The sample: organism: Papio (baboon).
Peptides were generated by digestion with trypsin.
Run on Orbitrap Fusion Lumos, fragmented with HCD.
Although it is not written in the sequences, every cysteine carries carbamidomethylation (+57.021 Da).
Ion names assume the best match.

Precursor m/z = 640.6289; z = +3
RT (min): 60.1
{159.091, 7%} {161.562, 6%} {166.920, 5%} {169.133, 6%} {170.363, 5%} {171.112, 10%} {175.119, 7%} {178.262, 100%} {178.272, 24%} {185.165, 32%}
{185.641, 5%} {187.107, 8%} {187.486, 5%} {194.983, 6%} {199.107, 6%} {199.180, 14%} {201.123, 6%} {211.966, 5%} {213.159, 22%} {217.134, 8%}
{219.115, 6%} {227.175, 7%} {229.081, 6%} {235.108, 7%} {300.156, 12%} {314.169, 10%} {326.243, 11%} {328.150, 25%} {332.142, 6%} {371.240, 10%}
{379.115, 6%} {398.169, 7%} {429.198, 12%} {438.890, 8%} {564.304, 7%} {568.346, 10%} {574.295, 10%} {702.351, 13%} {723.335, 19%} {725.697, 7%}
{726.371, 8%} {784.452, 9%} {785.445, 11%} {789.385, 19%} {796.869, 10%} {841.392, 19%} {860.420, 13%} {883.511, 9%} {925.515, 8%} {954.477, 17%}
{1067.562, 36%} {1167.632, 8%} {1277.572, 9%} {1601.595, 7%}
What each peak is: 175.12 [y(1)] | 574.30 [y(5)] | 702.35 [y(6)] | 789.39 [y(7)] | 860.42 [y(8)] | 1277.57 [y(12)] | 723.34 [y(14)++] | 796.87 [y(15)++] | 229.08 [b(2)] | 328.15 [b(3)] | 300.16 [a(3)] | 398.17 [int. PAND]
Top hit: [+42.0106]-ADVFPANDSTASQDVANR - firm, 99%
Formula: C79H122N24O32; Calculated monoisotopic mass: 1918.8657 Da; Share of listed intensity explained: 22%; Bonds covered: 9 of 17; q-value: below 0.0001; Observed mass: 1918.865 Da
Further peaks fit a co-eluting peptide: IVLLDSSLEYK, charge 2, m/z 640.36; its peaks: 213.16 [b(2)] | 326.24 [b(3)] | 726.37 [y(6)] | 841.39 [y(7)] | 954.48 [y(8)] | 1067.56 [y(9)]